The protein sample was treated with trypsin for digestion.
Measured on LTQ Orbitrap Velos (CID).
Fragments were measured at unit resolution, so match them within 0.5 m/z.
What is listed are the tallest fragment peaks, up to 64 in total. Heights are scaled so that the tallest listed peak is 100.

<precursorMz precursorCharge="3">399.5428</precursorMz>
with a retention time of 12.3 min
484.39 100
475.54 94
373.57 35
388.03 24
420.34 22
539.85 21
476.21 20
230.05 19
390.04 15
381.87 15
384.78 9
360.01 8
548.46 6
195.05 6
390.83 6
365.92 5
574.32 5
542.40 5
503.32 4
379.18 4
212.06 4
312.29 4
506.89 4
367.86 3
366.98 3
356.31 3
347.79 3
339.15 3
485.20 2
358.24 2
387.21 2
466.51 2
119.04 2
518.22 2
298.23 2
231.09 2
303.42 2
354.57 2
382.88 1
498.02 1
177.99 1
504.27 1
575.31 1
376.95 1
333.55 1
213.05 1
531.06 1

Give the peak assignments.
b2-H2O	212.06
b2	230.05
b6++	312.29
y6++	356.31
y7++	384.78
y3	390.04
y8++	420.34
y9++	484.39
y4	503.32
y4 13C	504.27
y10++	548.46
y5	574.32
y5 13C	575.31

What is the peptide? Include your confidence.
TQQAGHAIQSR
Confidence: 99%

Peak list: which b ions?
b2 and b6.

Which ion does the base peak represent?
The identity of the m/z 484.39 peak is y9++: the last 9 residues (QAGHAIQSR), charge 2+.

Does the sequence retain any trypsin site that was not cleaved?
The peptide contains none.